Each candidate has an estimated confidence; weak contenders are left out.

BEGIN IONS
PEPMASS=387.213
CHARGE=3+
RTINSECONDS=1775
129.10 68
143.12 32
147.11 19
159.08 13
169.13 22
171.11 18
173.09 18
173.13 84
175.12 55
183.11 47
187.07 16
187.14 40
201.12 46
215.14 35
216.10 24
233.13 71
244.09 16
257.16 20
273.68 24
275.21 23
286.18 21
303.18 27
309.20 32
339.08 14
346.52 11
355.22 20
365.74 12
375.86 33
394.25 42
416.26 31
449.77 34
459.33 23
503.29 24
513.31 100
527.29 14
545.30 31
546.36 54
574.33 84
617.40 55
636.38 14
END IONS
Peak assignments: {"y1-18": 129.10, "y6": 617.40, "y5": 546.36, "y8^2": 394.25, "y9-18^2": 449.77, "y6^2": 309.20, "y5^2": 273.68, "a2": 216.10, "y4": 459.33, "y2": 275.21, "y1": 147.11, "b2": 244.09, "y7^2": 365.74}
Ranking: {"NEEGLASALKK": "confident"}
Chemical formula: C49H86N14O18 | Protein match: succinate dehydrogenase (sdhA, A0A060HMQ1) | Residues: 462-472 | Order not shown by the fragments: N1-E2, A8-L9

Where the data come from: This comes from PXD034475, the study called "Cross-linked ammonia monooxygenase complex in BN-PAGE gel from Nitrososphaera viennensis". The sample analysed here came from Nitrososphaera viennensis EN76. Experimental condition: strain: EN76; material: membrane protein complex (ammonia monooxygenase band); treatment: DSSO cross-linking; medium: freshwater medium with ammonium chloride and pyruvate, continuous culture; extract: DDM membrane extract, BN-PAGE band 7. The proteins had been digested by trypsin. Acquisition: HCD on Q Exactive HF.